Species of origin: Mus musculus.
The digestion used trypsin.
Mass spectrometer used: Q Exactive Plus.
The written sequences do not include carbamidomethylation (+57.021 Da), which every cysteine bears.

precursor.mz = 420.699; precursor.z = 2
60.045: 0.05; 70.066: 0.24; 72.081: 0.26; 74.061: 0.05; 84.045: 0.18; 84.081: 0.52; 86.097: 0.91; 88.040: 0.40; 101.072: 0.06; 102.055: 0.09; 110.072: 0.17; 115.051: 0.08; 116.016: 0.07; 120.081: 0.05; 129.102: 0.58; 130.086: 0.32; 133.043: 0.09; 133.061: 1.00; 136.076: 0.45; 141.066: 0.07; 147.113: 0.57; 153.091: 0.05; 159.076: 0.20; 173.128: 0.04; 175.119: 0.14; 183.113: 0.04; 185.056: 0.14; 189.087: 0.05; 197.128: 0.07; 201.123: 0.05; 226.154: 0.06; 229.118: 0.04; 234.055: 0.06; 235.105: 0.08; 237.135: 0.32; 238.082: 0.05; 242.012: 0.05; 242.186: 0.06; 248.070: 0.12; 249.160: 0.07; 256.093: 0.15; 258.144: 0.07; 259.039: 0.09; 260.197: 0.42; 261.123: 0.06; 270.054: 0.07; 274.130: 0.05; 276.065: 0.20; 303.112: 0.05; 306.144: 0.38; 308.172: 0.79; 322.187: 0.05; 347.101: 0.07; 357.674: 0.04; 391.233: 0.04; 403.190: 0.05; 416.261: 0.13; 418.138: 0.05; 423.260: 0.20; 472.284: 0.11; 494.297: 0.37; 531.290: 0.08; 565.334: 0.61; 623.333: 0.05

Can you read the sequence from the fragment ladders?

The precursor ion at m/z 420.699 carries charge 2+, so its neutral mass is 839.383 Da.

y fragments, read from the C-terminus, starting with one water and one proton (19.018):
y1 147.113: +128.095 = K
y2 260.197: +113.084 = L/I
y3 423.260: +163.063 = Y
y4 494.297: +71.037 = A
y5 565.334: +71.037 = A
Last y ion to whole peptide (MH+): 275.06 = maybe C(+57.02) + D; order not shown

The b ladder begins at 1.007 (a proton) and is read from the N-terminus:
b2 276.065: +275.058 = maybe C(+57.02) + D; order not shown
b3 347.101: +71.036 = A
b4 418.138: +71.037 = A
From the last b ion up to MH+ less water: 404.24 = a gap, not read here

These singly charged ions give only part of the sequence: (275.058 Da)AAYLK. Each L may be isoleucine.

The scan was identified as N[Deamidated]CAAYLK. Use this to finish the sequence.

- N[Deamidated]C[Carbamidomethyl]: calculated 275.058, observed 275.058
Calculated mass 839.385 Da; observed 839.383 Da.

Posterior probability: 99%
Identified fragments: K-NH3 immonium at 84.081; L/I immonium at 86.097; a1 at 88.040; y1-H2O at 129.102; y1-NH3 at 130.086; C(cam) immonium at 133.043; Y immonium at 136.076; y1 at 147.113; y2-H2O at 242.186; a2 at 248.070; b2-NH3 at 259.039; y2 at 260.197; b2 at 276.065; internal CAA at 303.112; internal AAY at 306.144; b3 at 347.101; b4 at 418.138; y3 at 423.260; y4 at 494.297; y5 at 565.334